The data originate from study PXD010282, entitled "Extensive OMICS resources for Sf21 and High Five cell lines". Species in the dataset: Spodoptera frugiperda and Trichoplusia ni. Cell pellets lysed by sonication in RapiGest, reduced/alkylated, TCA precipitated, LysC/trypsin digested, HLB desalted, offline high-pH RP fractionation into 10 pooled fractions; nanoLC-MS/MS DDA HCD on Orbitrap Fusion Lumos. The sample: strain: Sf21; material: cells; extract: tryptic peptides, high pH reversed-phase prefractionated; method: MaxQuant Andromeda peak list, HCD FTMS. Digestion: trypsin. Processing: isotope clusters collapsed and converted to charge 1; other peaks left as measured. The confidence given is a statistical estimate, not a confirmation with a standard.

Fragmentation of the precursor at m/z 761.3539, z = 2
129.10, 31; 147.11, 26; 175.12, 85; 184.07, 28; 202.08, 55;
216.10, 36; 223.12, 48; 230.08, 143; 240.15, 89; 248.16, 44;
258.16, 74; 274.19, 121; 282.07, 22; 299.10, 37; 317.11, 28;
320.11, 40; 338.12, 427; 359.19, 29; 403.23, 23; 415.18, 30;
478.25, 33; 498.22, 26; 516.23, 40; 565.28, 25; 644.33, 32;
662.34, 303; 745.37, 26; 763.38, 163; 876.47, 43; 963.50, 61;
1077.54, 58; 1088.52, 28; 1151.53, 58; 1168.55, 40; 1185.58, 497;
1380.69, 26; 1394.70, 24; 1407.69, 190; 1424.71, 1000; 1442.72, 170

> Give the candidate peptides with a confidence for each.
NDSQNSITPSTETK, 99%

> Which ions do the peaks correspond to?
- 147.11: y1 +K
- 248.16: y2 +T
- 478.25: y4 +TE
- 565.28: y5 +S
- 662.34: y6 +P
- 763.38: y7 +T
- 876.47: y8 +I
- 963.50: y9 +S
- 1077.54: y10 +N
- 230.08: b2 +ND
- 317.11: b3 +S
- 129.10: y1-H2O
- 359.19: y3-H2O
- 644.33: y6-H2O
- 745.37: y7-H2O
- 299.10: b3-H2O
- 202.08: a2
- 415.18: PSTE internal
- 516.23: PSTET internal

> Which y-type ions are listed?
y1, y2, y4, y5, y6, y7, y8, y9 and y10.

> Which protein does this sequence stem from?
Uncharacterized protein LOC118276709 isoform X1 (LOC118276709, A0A9R0DFD5, Spodoptera frugiperda), residues 1030 to 1043 (shared; other genes: 1).